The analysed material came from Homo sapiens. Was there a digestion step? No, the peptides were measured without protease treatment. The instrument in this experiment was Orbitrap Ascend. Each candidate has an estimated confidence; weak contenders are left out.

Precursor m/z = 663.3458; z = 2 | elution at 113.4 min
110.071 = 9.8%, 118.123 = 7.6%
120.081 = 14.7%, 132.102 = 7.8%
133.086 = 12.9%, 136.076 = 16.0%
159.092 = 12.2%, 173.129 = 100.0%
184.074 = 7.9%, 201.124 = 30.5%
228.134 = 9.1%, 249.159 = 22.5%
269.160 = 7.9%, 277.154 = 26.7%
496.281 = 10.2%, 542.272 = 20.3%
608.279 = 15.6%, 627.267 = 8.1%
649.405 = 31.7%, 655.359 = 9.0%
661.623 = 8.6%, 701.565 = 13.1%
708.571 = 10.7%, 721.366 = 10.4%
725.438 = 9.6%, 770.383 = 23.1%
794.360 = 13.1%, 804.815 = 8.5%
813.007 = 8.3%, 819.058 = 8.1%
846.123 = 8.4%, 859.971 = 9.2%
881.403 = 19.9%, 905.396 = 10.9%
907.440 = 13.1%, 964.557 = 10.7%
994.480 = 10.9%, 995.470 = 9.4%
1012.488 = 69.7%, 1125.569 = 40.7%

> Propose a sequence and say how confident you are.
1. SLLNQDLHWSL, 99%

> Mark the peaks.
132.102 is y1+, 542.272 is y4+, 655.359 is y5+, 770.383 is y6+, 1012.488 is y8+, 1125.569 is y9+, 201.124 is b2+, 994.480 is y8-H2O+, 173.129 is a2+, 228.134 is int. LN, 110.071 is immonium H, 159.092 is immonium W

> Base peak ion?
The peak at m/z 173.129 belongs to a2+, i.e. the first 2 residues (SL), charge 1+, minus CO.

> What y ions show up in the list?
y1, y4, y5, y6, y8 and y9.

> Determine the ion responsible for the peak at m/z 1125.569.
The ion observed at m/z 1125.569 is y9+. It represents the last 9 residues (LNQDLHWSL), charge 1+.

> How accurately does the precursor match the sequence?
theoretical_mz=663.3461; error=-0.4 ppm.